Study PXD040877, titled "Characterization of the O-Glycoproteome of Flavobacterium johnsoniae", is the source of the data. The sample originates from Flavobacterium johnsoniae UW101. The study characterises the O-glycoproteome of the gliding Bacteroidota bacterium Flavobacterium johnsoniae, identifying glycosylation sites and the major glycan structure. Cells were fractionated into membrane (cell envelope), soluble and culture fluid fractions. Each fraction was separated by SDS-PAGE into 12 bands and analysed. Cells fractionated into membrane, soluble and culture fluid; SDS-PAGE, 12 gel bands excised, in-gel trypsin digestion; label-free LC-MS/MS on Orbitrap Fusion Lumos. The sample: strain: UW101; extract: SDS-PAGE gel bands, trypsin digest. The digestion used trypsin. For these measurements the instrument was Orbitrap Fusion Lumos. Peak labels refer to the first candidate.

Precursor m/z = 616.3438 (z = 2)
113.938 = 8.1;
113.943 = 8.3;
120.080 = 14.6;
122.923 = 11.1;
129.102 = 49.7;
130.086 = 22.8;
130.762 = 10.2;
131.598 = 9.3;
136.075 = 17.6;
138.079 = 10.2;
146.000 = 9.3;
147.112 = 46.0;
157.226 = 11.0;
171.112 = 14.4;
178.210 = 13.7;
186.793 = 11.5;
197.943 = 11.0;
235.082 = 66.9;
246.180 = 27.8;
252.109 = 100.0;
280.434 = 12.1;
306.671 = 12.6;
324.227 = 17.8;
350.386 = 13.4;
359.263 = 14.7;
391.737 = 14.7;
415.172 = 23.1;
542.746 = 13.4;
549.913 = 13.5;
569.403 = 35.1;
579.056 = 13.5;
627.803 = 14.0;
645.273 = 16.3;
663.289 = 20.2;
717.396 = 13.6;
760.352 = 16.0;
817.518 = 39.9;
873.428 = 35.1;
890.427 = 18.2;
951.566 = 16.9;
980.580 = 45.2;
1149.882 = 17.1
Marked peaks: 147.112 is y1 | 246.180 is y2 | 359.263 is y3 | 569.403 is y5 | 817.518 is y7 | 980.580 is y8 | 252.109 is b2 | 415.172 is b3 | 663.289 is b5 | 873.428 is b7 | 129.102 is y1-H2O | 130.086 is y1-NH3 | 235.082 is b2-NH3 | 645.273 is b5-H2O | 324.227 is internal PIL | 120.080 is imm F | 136.075 is imm Y
Best hit: NHYTFPILVK 0.99
Theoretical neutral mass: 1230.6761 Da | Intensity explained: 65% | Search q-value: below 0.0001 | From protein: DUF58 domain-containing protein (Fjoh_2227, A5FHR9) | Protein positions: 71-80 | Measured neutral mass: 1230.673 Da | Order not shown by the fragments: N1-H2, T4-F5, P6-I7